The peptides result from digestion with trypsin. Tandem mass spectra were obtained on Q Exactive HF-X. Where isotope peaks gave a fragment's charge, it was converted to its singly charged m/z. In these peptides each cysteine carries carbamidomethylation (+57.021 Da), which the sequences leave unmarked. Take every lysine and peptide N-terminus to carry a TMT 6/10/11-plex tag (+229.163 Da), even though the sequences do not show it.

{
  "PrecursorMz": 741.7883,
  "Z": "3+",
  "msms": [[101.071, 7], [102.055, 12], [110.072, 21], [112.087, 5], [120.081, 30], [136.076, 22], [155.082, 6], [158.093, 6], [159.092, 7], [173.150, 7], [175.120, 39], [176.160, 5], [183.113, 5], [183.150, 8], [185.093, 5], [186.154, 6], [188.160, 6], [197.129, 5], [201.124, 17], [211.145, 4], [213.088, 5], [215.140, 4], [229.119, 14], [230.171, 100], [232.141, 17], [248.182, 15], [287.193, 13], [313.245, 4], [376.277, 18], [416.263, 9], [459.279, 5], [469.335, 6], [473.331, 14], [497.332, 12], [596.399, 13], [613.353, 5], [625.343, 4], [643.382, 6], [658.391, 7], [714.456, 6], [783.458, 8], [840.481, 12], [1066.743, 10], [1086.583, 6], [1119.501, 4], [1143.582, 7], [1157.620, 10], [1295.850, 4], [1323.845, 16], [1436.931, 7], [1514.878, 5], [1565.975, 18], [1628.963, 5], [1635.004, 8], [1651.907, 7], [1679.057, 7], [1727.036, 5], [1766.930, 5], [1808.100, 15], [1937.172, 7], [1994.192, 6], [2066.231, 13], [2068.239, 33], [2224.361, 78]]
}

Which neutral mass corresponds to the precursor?
In daltons, 2222.343, from (m/z − 1.00728) × 3.

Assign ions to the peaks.
y(1)+ +R 175.12; y(3)+ +LQ 416.26; y(5)+ +LE 658.39; y(9)+ 1086.58; y(10)+ +A 1157.62; y(11)+ +K 1514.88; y(13)+ +VL 1727.04; y(15)+ +PI 1937.17; b(1)+ +G 287.19; b(3)+ +PI 497.33; b(4)+ +V 596.40; b(6)+ +LK 1066.74; b(9)+ +AGE 1323.85; b(10)+ +I 1436.93; b(11)+ +E 1565.98; b(12)+ +L 1679.06; b(13)+ +E 1808.10; y(1)-NH3+ 158.09; a(3)+ 469.34; a(9)+ 1295.85; imm Q 101.07; imm E 102.06; imm R-NH3 112.09; tag ion 230.17

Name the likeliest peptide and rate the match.
- GPIVLKAGEIELELQR - very high